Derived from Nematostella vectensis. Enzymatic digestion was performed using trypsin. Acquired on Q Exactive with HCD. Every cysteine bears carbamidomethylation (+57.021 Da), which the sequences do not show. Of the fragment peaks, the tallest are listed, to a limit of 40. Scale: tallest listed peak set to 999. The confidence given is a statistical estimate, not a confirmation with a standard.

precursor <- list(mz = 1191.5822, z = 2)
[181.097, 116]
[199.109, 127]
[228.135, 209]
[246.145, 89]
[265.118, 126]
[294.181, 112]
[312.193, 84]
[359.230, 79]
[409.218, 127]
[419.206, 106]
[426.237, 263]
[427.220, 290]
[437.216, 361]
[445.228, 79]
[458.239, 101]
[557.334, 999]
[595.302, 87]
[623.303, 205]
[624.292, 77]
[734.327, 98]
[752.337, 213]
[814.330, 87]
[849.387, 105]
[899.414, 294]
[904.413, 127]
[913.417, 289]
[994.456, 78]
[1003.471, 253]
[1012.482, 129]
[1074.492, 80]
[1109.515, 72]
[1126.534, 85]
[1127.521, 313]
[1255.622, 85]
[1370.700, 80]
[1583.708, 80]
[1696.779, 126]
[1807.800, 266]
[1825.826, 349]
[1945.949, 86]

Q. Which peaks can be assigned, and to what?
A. 181.097: internal PT-H2O | 199.109: internal PT | 228.135: y2-H2O | 246.145: y2 | 294.181: internal PTI-H2O | 312.193: internal PTI | 359.230: y3 | 419.206: b4-H2O | 426.237: internal PTIN | 437.216: b4 | 557.334: y5 | 595.302: a5 | 623.303: b5 | 734.327: b6-H2O | 752.337: b6 | 899.414: b7 | 904.413: b15-H2O^2 | 913.417: b15^2 | 1003.471: b17-H2O^2 | 1012.482: b8 | 1109.515: b9-H2O | 1127.521: b9 | 1255.622: y11 | 1583.708: b13 | 1696.779: b14 | 1807.800: b15-H2O | 1825.826: b15 | 1945.949: y16

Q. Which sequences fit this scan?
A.
1. EGIHWEFIDFGHDLEPTINL 99%